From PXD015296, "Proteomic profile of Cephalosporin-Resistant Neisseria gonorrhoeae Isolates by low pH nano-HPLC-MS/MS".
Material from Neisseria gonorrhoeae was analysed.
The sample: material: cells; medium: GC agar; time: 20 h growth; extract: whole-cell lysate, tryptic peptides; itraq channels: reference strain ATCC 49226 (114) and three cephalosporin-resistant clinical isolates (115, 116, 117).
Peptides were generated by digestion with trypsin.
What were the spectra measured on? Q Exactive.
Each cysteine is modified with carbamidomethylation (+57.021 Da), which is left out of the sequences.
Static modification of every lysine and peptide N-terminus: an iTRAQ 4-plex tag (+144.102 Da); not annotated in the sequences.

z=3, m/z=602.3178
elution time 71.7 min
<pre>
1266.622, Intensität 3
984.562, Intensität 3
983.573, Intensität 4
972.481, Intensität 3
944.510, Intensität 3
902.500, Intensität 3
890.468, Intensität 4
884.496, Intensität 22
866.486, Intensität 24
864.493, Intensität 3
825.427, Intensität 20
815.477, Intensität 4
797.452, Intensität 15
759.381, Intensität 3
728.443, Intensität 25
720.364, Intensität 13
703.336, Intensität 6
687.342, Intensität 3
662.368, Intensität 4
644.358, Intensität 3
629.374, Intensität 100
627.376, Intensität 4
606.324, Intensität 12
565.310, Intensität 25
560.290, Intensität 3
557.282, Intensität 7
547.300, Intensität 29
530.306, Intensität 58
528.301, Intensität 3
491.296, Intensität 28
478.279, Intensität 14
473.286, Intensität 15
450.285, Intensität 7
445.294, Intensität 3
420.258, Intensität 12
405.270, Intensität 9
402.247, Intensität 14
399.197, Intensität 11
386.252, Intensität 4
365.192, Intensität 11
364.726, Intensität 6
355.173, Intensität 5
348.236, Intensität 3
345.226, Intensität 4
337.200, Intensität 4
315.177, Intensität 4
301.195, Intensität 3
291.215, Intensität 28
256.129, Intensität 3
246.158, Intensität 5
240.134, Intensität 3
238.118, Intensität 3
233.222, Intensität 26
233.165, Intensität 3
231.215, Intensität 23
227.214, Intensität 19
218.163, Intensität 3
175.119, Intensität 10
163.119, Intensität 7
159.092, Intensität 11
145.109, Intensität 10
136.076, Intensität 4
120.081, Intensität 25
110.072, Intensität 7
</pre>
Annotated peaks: 291.22 is y1; 420.26 is y2; 491.30 is y3; 606.32 is y4; 720.36 is y5; 365.19 is b2; 478.28 is b3; 565.31 is b4; 662.37 is b5; 825.43 is b6; 402.25 is y2-18; 473.29 is y3-18; 703.34 is y5-17; 547.30 is b4-18; 644.36 is b5-18; 337.20 is a2; 450.29 is a3; 120.08 is immonium F; 136.08 is immonium Y; 145.11 is tag ion
Rank 1: GYLSPYFINDAEK
Match confidence: very strong, 99%
Modified residues: only the fixed ones | Formula: C79[13C]6H125N17[15N]2O24 | Monoisotopic mass: 1803.9287 Da | Mass error: +1.6 ppm | Explained intensity: 38% | Cleavages seen: 10 of 12 | Residues whose order the peaks leave open: G1-Y2, F7-I8
Likely co-fragmented peptide: TVGAGVVSSVIA (2+, m/z 602.36): 345.23 is b2; 530.31 is b5; 629.37 is b6; 728.44 is b7; 815.48 is b8